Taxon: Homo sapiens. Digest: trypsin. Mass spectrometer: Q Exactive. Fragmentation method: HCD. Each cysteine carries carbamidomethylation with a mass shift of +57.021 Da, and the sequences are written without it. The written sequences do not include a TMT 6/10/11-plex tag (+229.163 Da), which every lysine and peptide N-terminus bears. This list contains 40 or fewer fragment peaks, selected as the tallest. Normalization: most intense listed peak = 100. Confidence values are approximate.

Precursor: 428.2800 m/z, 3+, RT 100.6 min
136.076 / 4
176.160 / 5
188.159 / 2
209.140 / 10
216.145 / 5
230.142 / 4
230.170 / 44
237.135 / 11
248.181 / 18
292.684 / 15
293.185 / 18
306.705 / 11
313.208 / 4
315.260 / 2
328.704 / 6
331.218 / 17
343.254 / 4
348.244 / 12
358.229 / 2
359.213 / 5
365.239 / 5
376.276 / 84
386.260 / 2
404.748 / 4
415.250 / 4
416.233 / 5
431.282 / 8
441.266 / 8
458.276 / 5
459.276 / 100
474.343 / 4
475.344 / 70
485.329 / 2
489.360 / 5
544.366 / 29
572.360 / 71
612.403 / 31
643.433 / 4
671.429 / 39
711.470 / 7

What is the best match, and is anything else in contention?
TQIVHVK
How sure: very strong, 99%

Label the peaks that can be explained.
209.140  internal VH-CO
230.170  tag ion
237.135  internal VH
306.705  y3^2
331.218  b1
376.276  y1
404.748  b5^2
431.282  a2
441.266  b2-H2O
459.276  b2
475.344  y2
544.366  a3
572.360  b3
612.403  y3
643.433  a4
671.429  b4
711.470  y4

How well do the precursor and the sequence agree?
With a calculated m/z of 428.2798, the error comes to +0.6 ppm.

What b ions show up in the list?
b1, b2, b3, b4 and b5.